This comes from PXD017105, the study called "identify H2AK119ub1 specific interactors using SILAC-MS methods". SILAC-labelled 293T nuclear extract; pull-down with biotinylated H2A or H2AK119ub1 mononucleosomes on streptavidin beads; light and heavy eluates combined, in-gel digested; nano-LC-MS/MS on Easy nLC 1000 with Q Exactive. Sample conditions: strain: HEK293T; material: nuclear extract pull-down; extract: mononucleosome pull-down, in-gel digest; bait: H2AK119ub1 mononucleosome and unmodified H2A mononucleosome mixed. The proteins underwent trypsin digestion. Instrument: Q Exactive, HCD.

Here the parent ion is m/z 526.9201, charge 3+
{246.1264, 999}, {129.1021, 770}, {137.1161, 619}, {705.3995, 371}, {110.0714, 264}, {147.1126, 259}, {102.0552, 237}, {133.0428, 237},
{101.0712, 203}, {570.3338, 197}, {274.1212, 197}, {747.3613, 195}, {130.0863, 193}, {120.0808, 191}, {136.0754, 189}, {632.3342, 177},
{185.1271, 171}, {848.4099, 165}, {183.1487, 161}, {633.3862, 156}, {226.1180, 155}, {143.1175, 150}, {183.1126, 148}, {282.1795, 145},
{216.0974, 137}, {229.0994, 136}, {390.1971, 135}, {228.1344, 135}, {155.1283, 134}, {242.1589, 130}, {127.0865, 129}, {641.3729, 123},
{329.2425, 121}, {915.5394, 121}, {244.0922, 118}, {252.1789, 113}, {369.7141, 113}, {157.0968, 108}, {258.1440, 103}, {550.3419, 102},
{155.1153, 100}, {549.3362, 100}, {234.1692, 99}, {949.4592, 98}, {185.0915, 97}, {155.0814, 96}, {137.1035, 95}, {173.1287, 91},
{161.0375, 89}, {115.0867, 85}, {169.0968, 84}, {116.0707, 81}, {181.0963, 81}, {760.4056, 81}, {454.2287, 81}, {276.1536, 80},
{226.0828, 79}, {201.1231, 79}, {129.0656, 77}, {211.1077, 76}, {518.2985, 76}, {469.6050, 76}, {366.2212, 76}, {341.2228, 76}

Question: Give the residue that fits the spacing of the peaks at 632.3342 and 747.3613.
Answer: The gap equals 115.0271 and corresponds to asparagine (N) with deamidation, which has a residue mass of 115.0269.

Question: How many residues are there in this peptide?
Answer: Residue count: 13.

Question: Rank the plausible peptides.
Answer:
#1 C(cam)LLNETTN(deam)NKNEK: 0.95

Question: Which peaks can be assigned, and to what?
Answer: 246.1264 -> a(2); 129.1021 -> y(1)-H2O; 147.1126 -> y(1); 102.0552 -> immonium E; 133.0428 -> a(1); 274.1212 -> b(2); 747.3613 -> y(6); 130.0863 -> y(1)-NH3; 632.3342 -> y(5); 848.4099 -> y(7); 390.1971 -> y(3); 258.1440 -> y(2)-H2O; 949.4592 -> y(8); 276.1536 -> y(2)

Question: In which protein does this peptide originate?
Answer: DNA-directed RNA polymerase I subunit RPA1 (POLR1A, O95602), residues 1562 to 1574.

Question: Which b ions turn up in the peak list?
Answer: b2.

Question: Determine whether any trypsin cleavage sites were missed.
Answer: 1 missed, following K10.